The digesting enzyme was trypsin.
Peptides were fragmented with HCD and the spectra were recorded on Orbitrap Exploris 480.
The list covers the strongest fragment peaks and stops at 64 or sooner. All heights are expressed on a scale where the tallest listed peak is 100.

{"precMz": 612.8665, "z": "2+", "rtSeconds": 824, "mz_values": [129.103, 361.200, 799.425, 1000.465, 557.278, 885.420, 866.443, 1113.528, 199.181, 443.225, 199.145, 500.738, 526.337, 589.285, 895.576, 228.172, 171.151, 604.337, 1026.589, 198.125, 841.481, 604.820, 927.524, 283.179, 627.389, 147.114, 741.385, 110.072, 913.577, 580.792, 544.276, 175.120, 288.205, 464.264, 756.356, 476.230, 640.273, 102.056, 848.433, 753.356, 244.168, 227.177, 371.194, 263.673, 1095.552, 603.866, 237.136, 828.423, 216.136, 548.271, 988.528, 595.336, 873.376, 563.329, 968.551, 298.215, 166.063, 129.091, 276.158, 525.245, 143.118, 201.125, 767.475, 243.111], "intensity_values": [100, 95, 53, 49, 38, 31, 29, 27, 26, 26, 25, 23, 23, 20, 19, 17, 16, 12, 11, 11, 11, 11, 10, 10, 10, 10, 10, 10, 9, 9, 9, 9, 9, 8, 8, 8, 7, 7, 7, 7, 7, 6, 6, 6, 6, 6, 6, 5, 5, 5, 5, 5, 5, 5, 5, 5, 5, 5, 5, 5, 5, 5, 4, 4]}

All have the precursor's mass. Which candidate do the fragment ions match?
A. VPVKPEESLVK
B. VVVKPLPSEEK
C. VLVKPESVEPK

Best fit: B

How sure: almost certain, 99%
Ion assignments:
- 129.103: y1-H2O
- 799.425: y7
- 199.145: b2
- 589.285: y5
- 171.151: a2
- 1026.589: y9
- 927.524: y8
- 147.114: y1
- 464.264: y8²⁺
- 102.056: Imm-E
- 603.866: parent-H2O²⁺
- 563.329: y10²⁺
- 298.215: b3
- 276.158: y2
Further peaks fit a co-eluting peptide: ILDGSHKDWR, 2+, precursor 613.82. Ions: y1 175.120, b2 227.177, y2 361.200, y3 476.230, y5 741.385, b8 866.443, y8 1000.465